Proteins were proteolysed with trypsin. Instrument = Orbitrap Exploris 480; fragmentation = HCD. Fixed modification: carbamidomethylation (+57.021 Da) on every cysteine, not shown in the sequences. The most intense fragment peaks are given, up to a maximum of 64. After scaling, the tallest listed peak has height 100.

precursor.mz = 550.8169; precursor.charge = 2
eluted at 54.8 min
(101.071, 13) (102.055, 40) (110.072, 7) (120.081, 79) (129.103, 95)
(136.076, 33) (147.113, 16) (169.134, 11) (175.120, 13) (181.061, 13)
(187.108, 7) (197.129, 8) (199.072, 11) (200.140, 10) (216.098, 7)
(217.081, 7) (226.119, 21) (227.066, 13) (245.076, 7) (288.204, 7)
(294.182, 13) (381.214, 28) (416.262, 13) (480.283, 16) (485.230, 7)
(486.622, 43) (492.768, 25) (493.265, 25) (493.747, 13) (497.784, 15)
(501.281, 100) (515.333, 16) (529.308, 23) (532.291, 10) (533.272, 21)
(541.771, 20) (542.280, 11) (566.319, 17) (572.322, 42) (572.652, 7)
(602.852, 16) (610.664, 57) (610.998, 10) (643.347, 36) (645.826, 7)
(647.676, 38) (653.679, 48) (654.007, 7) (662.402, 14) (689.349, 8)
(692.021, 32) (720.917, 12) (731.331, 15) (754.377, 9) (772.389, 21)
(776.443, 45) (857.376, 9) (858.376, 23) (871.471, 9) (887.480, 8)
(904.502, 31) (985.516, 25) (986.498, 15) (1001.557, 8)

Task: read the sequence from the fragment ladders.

Precursor record: m/z 550.8169 | charge 2+ | neutral mass 1099.619 Da.

y ladder as read from the C-terminus, with water plus a proton (19.018) as the base:
y1 175.120: +156.102 = R
y(n) 416.262: +241.142 = a gap (could be L/I + Q, in either order)
y(n) 515.333: +99.071 = V
y(n) 662.402: +147.069 = F
y(n) 776.443: +114.041 = N
y(n) 904.502: +128.059 = Q
y(n) 1001.557: +97.055 = P
Delta mass, final y ion to intact peptide (MH+): 99.07 = V

What the steps support is VPQNFV[241.142 Da]R; they leave the rest open.

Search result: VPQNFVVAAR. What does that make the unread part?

VAA weighs 241.143, for the gap of 241.142.
The peptide's calculated mass is 1099.614 Da.

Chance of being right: 99%
Interpreted peaks: 175.120 y1, 416.262 y4, 515.333 y5, 662.402 y6, 776.443 y7, 904.502 y8, 1001.557 y9, 501.281 y9 2+, 197.129 b2, 887.480 y8-NH3, 492.768 y9-NH3 2+, 169.134 a2, 101.071 Imm-Q, 120.081 Imm-F